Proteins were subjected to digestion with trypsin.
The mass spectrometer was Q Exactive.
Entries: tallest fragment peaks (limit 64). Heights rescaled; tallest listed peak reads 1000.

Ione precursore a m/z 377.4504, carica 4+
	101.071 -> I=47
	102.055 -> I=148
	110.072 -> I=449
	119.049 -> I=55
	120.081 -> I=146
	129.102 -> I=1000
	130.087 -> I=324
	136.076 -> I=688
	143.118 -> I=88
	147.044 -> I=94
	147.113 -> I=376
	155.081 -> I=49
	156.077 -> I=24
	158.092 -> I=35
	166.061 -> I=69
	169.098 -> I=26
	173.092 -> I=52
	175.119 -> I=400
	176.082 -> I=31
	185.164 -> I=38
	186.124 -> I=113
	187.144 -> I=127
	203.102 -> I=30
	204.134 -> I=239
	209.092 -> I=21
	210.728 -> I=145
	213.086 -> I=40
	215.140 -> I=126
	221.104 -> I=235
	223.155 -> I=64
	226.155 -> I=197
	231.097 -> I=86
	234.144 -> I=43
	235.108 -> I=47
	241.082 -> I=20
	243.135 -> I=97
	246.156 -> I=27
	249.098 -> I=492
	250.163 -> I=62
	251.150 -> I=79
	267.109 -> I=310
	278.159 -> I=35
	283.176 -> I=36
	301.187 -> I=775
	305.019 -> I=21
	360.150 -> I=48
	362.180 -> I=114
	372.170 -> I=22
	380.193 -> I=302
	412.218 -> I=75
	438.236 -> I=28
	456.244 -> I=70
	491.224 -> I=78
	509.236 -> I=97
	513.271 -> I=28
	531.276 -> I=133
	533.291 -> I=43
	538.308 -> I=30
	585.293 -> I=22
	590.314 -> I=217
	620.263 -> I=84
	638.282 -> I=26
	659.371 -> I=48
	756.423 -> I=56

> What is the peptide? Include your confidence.
IEHIEEPKTEPGK (0.99)

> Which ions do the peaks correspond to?
y(1) 147.11 | y(2) 204.13 | y(3) 301.19 | y(5) 531.28 | y(6) 659.37 | y(7) 756.42 | b(2) 243.14 | b(3) 380.19 | y(1)-H2O 129.10 | y(1)-NH3 130.09 | y(2)-H2O 186.12 | y(3)-H2O 283.18 | y(4)-H2O 412.22 | y(5)-H2O 513.27 | b(3)-H2O 362.18 | a(2) 215.14 | internal EPKT 456.24 | internal EHIE 509.24 | immonium E 102.06 | immonium H 110.07

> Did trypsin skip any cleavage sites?
Yes: after K8 (1 in all).

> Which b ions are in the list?
b2 and b3.